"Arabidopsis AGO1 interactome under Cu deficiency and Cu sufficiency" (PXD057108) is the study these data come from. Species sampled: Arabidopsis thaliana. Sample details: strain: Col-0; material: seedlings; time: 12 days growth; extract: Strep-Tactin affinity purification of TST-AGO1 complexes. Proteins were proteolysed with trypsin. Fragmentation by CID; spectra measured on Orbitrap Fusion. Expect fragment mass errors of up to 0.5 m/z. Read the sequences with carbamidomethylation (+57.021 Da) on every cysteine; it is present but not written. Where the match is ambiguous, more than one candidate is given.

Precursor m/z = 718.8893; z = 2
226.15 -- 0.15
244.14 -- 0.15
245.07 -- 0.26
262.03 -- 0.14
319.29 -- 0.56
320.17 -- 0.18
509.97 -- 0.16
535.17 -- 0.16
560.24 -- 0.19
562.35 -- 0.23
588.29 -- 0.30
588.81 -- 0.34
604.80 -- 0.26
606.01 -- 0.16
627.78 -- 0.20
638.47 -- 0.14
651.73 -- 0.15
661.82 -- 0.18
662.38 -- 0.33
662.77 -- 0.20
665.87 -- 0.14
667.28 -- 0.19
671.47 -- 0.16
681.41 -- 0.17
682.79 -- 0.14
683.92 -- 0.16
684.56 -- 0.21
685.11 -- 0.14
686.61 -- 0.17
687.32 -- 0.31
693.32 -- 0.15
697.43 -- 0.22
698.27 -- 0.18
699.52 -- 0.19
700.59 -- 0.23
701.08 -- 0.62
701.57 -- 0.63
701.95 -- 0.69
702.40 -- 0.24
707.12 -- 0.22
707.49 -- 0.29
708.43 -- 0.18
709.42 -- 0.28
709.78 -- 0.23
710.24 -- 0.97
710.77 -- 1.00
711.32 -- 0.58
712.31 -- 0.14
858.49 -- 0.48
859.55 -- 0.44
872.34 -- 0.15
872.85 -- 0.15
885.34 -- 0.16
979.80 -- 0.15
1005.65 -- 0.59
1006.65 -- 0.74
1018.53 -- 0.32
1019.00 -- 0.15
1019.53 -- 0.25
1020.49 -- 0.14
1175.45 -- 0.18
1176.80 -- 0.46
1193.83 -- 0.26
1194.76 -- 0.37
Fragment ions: y7 = 858.49 | y8 +F = 1005.65 | y9++ +L = 560.24 | y10++ +G = 588.81 | b2 +NF = 262.03 | b3 +G = 319.29 | b10 = 1193.83 | y2-H2O = 226.15 | b2-NH3 = 245.07 | b5-NH3 = 562.35 | b6-NH3 = 709.42 | y2 or b2-H2O = 244.14 | prec-H2O++ = 710.24 | prec-NH3++ = 710.77
Proposed sequence: NFGLFFPNKQPK (0.99)
Molecular formula: C70H101N17O16 | Share of listed intensity explained: 31% | Cleavages seen: 5 of 11 | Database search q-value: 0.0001